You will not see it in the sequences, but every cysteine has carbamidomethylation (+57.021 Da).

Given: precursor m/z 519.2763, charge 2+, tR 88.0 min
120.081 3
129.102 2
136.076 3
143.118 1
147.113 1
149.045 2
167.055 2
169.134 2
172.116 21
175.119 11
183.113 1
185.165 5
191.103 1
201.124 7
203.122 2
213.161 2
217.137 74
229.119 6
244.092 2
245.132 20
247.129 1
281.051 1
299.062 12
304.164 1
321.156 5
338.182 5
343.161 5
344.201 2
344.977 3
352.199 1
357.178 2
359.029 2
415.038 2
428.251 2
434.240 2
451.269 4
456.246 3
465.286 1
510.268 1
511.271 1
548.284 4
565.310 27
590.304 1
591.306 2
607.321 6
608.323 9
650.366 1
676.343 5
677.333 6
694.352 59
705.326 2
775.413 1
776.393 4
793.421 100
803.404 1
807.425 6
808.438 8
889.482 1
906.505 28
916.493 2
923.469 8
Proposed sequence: MLVENLYR, 99%
Molecular formula: C46H76N12O13S; Monoisotopic mass: 1036.5376 Da; Intensity explained: 78%; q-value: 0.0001; From protein: Torsin-3A (TOR3A, Q9H497); Position in protein: 179-186; Protein's organism: Homo sapiens; Observed mass: 1036.538 Da; Order taken from the database: none
Ions assigned: 793.421 (y6); 217.137 (a2); 694.352 (y5); 906.505 (y7); 565.310 (y4); 245.132 (b2); 175.119 (y1); 201.124 (VE-CO internal); 229.119 (VE internal); 677.333 (y5-NH3); 676.343 (y5-H2O); 343.161 (VEN internal); 321.156 (y2-NH3); 338.182 (y2); 185.165 (LV-CO internal); 451.269 (y3); 776.393 (y6-NH3); 548.284 (y4-NH3); 136.076 (imm Y); 456.246 (LVEN internal); 244.092 (EN internal); 213.161 (LV internal); 434.240 (y3-NH3); 357.178 (ENL internal); 344.201 (b3); 775.413 (y6-H2O); 889.482 (y7-NH3); 510.268 (prec-H2O(2+))

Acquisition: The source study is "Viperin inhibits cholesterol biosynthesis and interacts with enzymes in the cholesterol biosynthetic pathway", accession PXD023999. Species sampled: Homo sapiens. The sample: strain: HEK293T; material: cells; genotype: 3x-FLAG-viperin overexpression; treatment: anti-FLAG pull-down; extract: anti-FLAG immunoprecipitation. The protease used was trypsin. The spectra come from Orbitrap Fusion, and fragmentation was by HCD.